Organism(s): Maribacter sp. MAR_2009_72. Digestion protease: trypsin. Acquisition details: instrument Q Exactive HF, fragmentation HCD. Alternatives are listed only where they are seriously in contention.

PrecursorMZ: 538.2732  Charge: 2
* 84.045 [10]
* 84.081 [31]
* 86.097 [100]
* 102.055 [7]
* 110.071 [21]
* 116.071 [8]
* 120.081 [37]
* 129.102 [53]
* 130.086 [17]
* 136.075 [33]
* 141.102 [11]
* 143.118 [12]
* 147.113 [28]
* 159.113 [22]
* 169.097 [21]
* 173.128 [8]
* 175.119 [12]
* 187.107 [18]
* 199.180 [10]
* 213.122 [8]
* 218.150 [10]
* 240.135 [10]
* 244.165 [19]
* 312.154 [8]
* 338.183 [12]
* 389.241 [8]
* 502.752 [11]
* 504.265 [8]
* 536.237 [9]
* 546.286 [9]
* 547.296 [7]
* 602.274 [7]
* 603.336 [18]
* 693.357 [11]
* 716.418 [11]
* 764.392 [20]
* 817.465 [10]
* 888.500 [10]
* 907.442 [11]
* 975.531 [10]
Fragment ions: 175.12 (y1 +R), 546.29 (y4 +EIE), 693.36 (y5 +F), 764.39 (y6 +A), 907.44 (y7 +E(+14.02)), 502.75 (y8(2+) +P), 169.10 (b2 +AP), 312.15 (b3 +E(+14.02)), 141.10 (a2), 84.05 (immonium E-H2O), 86.10 (immonium L/I), 102.06 (immonium E), 120.08 (immonium F)
Shortlist:
* APE(+14.02)AFEIER - 90%
Modifications: methylation on E3 | Molecular formula: C48H74N12O16 | Error: -2.5 ppm | Matched intensity: 39% | Observed mass: 1074.532 Da | Residues whose order the peaks leave open: E6-E8